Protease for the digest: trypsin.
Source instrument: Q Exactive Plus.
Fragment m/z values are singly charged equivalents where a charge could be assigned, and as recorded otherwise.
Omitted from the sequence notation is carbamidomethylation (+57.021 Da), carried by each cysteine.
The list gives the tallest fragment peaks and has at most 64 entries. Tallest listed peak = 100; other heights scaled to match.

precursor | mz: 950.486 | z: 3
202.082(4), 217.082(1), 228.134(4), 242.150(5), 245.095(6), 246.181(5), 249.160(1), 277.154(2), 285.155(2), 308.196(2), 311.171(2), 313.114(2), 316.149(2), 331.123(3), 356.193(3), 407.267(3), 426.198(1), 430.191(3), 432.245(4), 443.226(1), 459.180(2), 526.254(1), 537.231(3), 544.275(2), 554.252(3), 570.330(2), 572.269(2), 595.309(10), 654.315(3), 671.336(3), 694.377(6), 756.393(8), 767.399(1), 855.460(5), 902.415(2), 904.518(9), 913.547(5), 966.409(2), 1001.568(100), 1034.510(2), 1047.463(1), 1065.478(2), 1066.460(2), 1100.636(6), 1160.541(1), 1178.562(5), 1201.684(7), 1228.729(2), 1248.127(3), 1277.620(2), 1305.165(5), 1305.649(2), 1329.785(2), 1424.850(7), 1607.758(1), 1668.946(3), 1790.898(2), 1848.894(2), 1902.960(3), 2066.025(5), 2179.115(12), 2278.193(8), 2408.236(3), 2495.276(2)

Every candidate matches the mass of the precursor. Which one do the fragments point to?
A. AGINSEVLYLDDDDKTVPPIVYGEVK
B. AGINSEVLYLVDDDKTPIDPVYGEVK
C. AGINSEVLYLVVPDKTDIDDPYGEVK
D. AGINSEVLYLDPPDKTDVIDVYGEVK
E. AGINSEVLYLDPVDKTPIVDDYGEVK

A fits best.

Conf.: 0.99
Assignments: NS internal 202.082, SE internal 217.082, IN internal 228.134, b3 242.150, y2 246.181, LY-CO internal 249.160, LY internal 277.154, GIN internal 285.155, PPI internal 308.196, NSE-H2O internal 313.114, SEV internal 316.149, NSE internal 331.123, b4 356.193, VPPI internal 407.267, b5-NH3 426.198, NSEV internal 430.191, y4 432.245, b5 443.226, a6 544.275, b6-H2O 554.252, PPIVY internal 570.330, b6 572.269, y5 595.309, b7-NH3 654.315, b7 671.336, y6 694.377, b8-NH3 767.399, y8 904.518, y9 1001.568, y10 1100.636, y11 1201.684, y12 1329.785, b17 1848.894, y17 1902.960, y18 2066.025, y19 2179.115, y20 2278.193